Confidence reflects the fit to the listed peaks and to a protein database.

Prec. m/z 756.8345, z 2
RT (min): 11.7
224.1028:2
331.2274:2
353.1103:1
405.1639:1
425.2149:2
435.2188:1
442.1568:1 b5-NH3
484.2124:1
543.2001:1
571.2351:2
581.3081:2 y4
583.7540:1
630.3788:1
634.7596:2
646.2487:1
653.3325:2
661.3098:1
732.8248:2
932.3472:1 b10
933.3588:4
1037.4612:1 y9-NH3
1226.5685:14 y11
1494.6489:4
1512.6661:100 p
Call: NGDTAADATDSYRR, about even
Precursor neutral mass: 1511.654 Da

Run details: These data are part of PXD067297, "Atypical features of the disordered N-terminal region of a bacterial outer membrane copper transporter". The specimen is from Caulobacter vibrioides NA1000. Proteolysis: trypsin. Tandem mass spectra were obtained on timsTOF Pro.